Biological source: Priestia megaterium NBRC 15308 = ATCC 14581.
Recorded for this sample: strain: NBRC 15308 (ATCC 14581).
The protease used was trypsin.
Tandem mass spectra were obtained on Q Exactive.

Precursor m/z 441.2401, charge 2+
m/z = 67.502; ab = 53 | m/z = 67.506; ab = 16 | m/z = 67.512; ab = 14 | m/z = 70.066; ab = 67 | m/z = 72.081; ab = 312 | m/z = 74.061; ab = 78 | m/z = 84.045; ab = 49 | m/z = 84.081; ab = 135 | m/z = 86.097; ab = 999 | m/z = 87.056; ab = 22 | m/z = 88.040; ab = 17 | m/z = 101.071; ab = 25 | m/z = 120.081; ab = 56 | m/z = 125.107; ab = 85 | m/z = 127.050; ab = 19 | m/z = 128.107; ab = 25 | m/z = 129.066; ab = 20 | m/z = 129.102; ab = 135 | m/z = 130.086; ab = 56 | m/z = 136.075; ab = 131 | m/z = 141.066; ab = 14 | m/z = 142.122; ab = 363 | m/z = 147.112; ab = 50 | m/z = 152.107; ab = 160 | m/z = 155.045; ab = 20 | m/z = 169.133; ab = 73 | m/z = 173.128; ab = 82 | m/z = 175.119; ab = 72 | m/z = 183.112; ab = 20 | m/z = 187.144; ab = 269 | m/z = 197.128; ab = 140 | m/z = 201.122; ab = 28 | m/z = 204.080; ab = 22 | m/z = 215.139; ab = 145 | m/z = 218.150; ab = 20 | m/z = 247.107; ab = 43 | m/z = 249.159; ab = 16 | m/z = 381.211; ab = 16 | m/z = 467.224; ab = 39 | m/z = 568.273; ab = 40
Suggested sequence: LTVTYER [probable]
PTMs: none
Elemental formula: C39H64N10O13
Calculated mass: 880.4654 Da
Precursor mass error: +0.2 ppm
Protein: Bifunctional purine biosynthesis protein PurH (purH, A0A0B6AZI6)
Residues: 203-209
Precursor neutral mass: 880.466 Da
Marked peaks: y1 at 175.12 | y3 at 467.22 | y4 at 568.27 | b2 at 215.14 | b2-H2O at 197.13 | a2 at 187.14 | int(TV-CO) at 173.13 | int(TV-H2O) at 183.11 | int(TV) at 201.12 | immonium V at 72.08 | immonium T at 74.06 | immonium E-H2O at 84.05 | immonium L/I at 86.10 | immonium Y at 136.08